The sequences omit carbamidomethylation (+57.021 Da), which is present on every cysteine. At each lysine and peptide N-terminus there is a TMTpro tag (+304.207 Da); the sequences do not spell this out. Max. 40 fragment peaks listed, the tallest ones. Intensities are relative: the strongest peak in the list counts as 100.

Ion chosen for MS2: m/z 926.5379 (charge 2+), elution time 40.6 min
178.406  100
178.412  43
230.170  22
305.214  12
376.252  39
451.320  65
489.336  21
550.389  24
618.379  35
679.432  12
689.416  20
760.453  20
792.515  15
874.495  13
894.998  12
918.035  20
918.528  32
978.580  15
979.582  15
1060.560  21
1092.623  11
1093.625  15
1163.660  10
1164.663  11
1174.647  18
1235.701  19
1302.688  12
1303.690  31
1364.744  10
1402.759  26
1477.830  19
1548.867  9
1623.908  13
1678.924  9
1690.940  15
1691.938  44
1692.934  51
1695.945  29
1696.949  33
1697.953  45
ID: ALEAANGELEVK (99%)
Modifications: only the fixed ones; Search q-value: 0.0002; Taxon: Homo sapiens
Matched peaks:
305.214 whole tag
376.252 b(1)
451.320 y(1)
489.336 b(2)
550.389 y(2)
618.379 b(3)
679.432 y(3)
689.416 b(4)
760.453 b(5)
792.515 y(4)
874.495 b(6)
978.580 y(6)
979.582 y(6) 13C
1060.560 b(8)
1092.623 y(7)
1093.625 y(7) 13C
1163.660 y(8)
1164.663 y(8) 13C
1302.688 b(10)

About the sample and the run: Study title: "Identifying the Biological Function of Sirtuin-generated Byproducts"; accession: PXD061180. Taxon: Homo sapiens. Conditions of this sample: strain: HCT116; material: cell lysate; extract: soluble fraction after 48-58 °C heat gradient; multiplexed treatments: water control, O-acetyl-ADP-ribose, ADP-ribose, nicotinamide, NAD, AMP (1 mM each). Digestion of the proteins employed trypsin. Mass spectrometer: Orbitrap Fusion Lumos. Fragmentation method: HCD.